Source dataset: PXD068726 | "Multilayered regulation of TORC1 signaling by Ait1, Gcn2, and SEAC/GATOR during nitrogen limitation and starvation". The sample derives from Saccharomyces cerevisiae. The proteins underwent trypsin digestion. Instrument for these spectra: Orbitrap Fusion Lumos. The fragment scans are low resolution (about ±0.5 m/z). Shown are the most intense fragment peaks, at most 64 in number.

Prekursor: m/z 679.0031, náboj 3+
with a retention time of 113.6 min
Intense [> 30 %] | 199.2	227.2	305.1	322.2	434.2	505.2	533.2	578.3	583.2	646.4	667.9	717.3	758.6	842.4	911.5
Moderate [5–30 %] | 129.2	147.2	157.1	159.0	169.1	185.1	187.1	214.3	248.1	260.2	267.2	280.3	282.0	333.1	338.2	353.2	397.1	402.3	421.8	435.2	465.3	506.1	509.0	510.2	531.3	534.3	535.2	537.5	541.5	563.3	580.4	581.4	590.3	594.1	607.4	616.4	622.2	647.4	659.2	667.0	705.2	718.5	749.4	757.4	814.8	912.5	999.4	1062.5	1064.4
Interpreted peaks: 147.2 [y1]; 248.1 [y2]; 267.2 [y5^2]; 434.2 [y4]; 435.2 [y4 isotope]; 465.3 [b5-H3PO4]; 533.2 [y5]; 534.3 [y5 isotope]; 563.3 [b5]; 578.3 [b6-H3PO4]; 717.3 [y7]; 718.5 [y7 isotope]; 911.5 [y17^2]
Possible peptides:
1) VNT(+79.97)PAIDENGNLAIVGETK (99%)
Modified residues: phosphorylation on T3
Monoisotopic mass: 2033.9671 Da
Explained intensity: 26%
Backbone bonds with an ion: 7 of 18
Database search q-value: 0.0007
Source protein: Regulator of the glycerol channel 1 (RGC1, Q06108)
Taxon: Saccharomyces cerevisiae
Residues whose order the peaks leave open: V1-N2, T3-A5, I6-L12, A13-I14, G16-E17